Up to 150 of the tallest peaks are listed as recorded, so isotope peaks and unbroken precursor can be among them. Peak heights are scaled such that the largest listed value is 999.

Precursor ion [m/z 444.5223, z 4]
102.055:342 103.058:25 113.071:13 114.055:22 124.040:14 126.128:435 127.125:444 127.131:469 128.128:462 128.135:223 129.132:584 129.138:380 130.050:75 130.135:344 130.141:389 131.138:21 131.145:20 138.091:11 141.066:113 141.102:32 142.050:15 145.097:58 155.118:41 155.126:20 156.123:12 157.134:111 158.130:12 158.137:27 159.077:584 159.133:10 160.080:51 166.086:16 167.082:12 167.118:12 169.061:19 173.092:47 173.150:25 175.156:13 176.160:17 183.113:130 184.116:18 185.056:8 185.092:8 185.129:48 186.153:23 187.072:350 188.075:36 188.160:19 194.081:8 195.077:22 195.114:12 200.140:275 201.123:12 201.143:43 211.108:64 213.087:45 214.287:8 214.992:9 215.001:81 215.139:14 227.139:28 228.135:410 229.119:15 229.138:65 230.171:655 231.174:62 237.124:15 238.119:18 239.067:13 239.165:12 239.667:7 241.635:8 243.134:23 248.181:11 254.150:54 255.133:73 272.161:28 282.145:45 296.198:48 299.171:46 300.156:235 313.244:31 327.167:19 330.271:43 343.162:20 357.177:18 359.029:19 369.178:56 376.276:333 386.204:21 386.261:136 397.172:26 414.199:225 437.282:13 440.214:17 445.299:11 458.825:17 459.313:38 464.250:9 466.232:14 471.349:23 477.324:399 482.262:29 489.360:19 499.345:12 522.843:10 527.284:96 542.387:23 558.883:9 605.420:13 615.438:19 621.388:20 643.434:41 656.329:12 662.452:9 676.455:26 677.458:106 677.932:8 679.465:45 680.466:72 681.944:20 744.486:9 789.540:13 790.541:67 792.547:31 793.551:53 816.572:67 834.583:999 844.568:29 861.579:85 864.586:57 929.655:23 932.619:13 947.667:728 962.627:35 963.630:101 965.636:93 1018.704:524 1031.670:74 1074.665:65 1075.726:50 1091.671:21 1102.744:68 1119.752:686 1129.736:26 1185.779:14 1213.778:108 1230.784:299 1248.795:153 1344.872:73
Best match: DALNIETAIK[TMT6plex]TK[TMT6plex]
Confidence: 99%
Modified residues: a TMT 6/10/11-plex tag on K10 and a TMT 6/10/11-plex tag on K12
Measured neutral mass: 1774.060 Da
Annotation: E immonium at 102.055 | E immonium M+1 at 103.058 | reporter ion at 126.128 | reporter ion at 127.125 | reporter ion at 127.131 | reporter ion at 128.128 | reporter ion at 128.135 | reporter ion at 129.132 | reporter ion at 129.138 | reporter ion at 130.135 | reporter ion at 130.141 | reporter ion at 131.138 | reporter ion at 131.145 | internal-TA-28 at 145.097 | internal-AL-28 at 157.134 | internal-AL-28 M+1 at 158.137 | a2 at 159.077 | a2 M+1 at 160.080 | b2-18 at 169.061 | internal-TA at 173.092 | internal-AL at 185.129 | b2 at 187.072 | b2 M+1 at 188.075 | internal-LN-28 at 200.140 | internal-LN-28 M+1 at 201.143 | internal-IE-28 at 215.139 | internal-LN at 228.135 | internal-LN M+1 at 229.138 | intact tag at 230.171 | intact tag M+1 at 231.174 | y2^2 at 239.165 | y2^2 M+1 at 239.667 | internal-IE at 243.134 | a3 at 272.161 | b3-18 at 282.145 | internal-ALN at 299.171 | b3 at 300.156 | internal-NIE at 357.177 | y1 at 376.276 | a4 at 386.204 | b4-17 at 397.172 | b4 at 414.199 | y2-18 at 459.313 | internal-IK[TMT6plex] at 471.349 | y2 at 477.324 | b5 at 527.284 | internal-AIK[TMT6plex] at 542.387 | internal-TAIK[TMT6plex] at 643.434 | b6 at 656.329 | y3-18 at 816.572 | y3 at 834.583 | y4-18 at 929.655 | y4 at 947.667 | y5 at 1018.704 | y6 at 1119.752 | y7-18 at 1230.784 | y7 at 1248.795

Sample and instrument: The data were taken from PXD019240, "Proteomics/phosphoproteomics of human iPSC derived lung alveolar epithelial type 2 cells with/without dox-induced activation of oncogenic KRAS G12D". Sample from Homo sapiens. Conditions of this sample: strain: iPSC line with NKX2-1 GFP and SFTPC tdTomato reporters; material: iPSC-derived alveolar epithelial type 2 cells; genotype: doxycycline-inducible KRAS G12D in AAVS1; extract: whole proteome; tmt mix: doxycycline vs vehicle. Cleavage enzyme: trypsin. The spectra were recorded on Q Exactive HF-X. Peaks come from MaxQuant's processed lists, in which most multiply charged fragments are given as 1+.